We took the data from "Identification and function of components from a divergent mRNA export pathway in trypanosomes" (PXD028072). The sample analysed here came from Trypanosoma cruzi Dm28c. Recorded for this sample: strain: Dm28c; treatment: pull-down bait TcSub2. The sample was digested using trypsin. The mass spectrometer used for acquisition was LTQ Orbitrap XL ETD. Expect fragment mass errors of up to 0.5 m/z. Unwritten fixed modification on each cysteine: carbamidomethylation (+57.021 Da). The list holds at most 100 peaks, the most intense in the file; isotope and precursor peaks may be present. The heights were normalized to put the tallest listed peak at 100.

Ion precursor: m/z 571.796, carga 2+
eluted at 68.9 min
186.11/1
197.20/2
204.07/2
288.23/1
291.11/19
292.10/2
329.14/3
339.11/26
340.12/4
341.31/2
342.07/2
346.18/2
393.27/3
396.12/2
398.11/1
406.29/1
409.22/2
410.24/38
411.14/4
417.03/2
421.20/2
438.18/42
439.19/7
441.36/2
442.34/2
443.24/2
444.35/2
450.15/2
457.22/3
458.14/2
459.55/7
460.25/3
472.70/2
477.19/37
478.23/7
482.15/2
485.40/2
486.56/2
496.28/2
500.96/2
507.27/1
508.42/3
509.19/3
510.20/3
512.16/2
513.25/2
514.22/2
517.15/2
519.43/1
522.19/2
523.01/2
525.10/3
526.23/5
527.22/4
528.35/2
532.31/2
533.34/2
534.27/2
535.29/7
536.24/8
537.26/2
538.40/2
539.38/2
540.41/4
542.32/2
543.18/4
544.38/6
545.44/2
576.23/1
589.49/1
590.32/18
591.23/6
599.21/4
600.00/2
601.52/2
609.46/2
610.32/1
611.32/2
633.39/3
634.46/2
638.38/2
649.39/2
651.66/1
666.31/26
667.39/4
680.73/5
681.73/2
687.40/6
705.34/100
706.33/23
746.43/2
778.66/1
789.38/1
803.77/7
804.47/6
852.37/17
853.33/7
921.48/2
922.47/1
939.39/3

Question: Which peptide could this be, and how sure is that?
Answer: [Gln->pyro-Glu]-QLNVDLWSGK (99%)

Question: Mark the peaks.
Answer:
y3 291.11
y4 477.19
y5 590.32
y6 705.34
y7 804.47
b3 339.11
b4 438.18
b6 666.31
b7 852.37
b8 939.39
y6-18 687.40
b5-18 535.29
b5-17 536.24
a4 410.24
b4 M+1 439.19
y4 M+1 478.23
b5-17 M+1 537.26
y5 M+1 591.23
b6 M+1 667.39
y6 M+1 706.33
b7 M+1 853.33

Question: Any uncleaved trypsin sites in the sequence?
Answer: No missed sites.